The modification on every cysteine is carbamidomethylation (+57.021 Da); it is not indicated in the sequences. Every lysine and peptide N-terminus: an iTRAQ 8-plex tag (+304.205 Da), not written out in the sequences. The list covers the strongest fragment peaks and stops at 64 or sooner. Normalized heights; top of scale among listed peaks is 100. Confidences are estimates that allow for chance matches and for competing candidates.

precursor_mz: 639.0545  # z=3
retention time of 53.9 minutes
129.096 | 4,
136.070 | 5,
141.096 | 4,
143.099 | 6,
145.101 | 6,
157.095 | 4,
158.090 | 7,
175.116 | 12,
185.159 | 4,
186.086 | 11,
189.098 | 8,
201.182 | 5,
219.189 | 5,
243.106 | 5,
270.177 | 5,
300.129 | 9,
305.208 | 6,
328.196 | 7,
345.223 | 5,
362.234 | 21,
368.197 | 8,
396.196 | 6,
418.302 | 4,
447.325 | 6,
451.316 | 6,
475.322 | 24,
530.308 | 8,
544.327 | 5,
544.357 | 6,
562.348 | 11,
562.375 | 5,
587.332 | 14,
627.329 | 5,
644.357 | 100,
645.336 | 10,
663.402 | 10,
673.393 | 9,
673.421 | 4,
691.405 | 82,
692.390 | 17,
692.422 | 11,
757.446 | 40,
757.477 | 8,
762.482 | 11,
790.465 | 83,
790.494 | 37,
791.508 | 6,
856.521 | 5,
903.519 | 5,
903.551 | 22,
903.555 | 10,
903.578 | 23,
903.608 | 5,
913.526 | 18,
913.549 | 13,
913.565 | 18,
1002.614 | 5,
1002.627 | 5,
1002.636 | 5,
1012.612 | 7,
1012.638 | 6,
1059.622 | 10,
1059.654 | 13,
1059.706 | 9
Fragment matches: 175.116 (y1), 345.223 (y3), 530.308 (y5), 587.332 (y6), 644.357 (y7), 757.446 (y8), 856.521 (y9), 913.526 (y10), 1012.612 (y11), 362.234 (b1), 475.322 (b2), 562.348 (b3), 691.405 (b4), 790.465 (b5), 903.551 (b6), 1002.614 (b7), 1059.622 (b8), 158.090 (y1-NH3), 328.196 (y3-NH3), 627.329 (y7-NH3), 673.393 (b4-H2O), 447.325 (a2), 663.402 (a4), 300.129 (int. GGGQ)
Likeliest peptide: GLSEVIVGVLGGGQLGR
Confidence in the match: firm
PTMs: only the fixed ones
Molecular formula: C77[13C]7H147N24[15N]O25
Monoisotopic mass: 1914.1205 Da
Bonds covered: 14 of 16
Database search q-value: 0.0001
Neutral mass: 1914.142 Da
Order not fixed by the main ion series: G13-Q14, L15-G16

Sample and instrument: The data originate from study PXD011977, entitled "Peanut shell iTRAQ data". Material from Arachis hypogaea was analysed. Recorded for this sample: run type: fraction series; material: shell; extract: high-pH reversed-phase peptide fraction; itraq channels: mixed treatment conditions. The digesting enzyme was trypsin. Spectrometer: TripleTOF 5600.